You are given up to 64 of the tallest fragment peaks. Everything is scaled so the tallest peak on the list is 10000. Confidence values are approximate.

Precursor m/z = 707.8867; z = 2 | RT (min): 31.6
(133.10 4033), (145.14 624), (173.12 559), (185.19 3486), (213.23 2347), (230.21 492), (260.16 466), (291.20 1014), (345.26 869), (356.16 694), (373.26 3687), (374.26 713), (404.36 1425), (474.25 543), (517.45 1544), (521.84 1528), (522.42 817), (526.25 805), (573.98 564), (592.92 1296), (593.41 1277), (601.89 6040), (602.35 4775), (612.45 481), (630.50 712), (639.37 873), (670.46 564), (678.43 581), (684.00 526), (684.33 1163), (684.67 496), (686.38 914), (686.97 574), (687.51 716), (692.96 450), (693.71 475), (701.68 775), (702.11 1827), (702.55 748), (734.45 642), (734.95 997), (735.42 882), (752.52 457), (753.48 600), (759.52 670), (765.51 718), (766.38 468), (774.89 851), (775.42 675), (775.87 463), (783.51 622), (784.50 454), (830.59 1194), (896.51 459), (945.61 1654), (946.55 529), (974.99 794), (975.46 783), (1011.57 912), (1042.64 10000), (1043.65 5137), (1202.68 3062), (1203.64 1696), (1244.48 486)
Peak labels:
ion	m/z
y3 +GSK	291.20
y4 +L	404.36
y5 +I	517.45
y6 +I	630.50
y7 +E	759.52
y8 +A	830.59
y9 +D	945.61
y10 +P	1042.64
y10(2+)	521.84
y11 +C[+57.0215]	1202.68
y11(2+)	601.89
b2 +LV	213.23
b3 +C[+57.0215]	373.26
b9	1011.57
y6-H2O	612.45
y11-H2O(2+)	592.92
b6-NH3	639.37
a2	185.19
a3	345.26
b3 isotope	374.26
y9 isotope	946.55
y10 isotope	1043.65
y11 isotope	1203.64
Best hit: LVC[+57.0215]PDAEIILGSK
ID confidence: 99%
Competing matches: none found
Modifications: carbamidomethylation on C3; Elemental formula: C62H107N15O20S; Theoretical neutral mass: 1413.7538 Da; Precursor error: +3.6 ppm; Bonds covered: 9 of 12; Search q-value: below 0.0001; Protein match: Tyrosine--tRNA ligase (Nmar_1751, A9A2X0); Protein's organism: Nitrosopumilus maritimus; Observed mass: 1413.759 Da; Stretches of unproven order: L1-V2, G11-K13

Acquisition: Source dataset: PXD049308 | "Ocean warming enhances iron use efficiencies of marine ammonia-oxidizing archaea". Derived from Nitrosopumilus maritimus SCM1. The study asks how growth temperature and iron availability interact to shape iron requirements and iron use efficiency in the marine ammonia-oxidizing archaeon Nitrosopumilus maritimus SCM1. Cultures were grown at 23, 27 and 32 °C under low-iron (250 nM) and high-iron (1.25 µM) conditions, and whole-cell proteomes were compared. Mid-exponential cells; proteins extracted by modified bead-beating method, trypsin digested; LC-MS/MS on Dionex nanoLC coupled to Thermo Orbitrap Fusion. Recorded for this sample: strain: SCM1; material: whole cells; medium: trace metal clean medium with 1 mM ammonia. The digest was prepared with trypsin. Spectra from Orbitrap Fusion. MS2 resolution: low (0.5 m/z tolerance).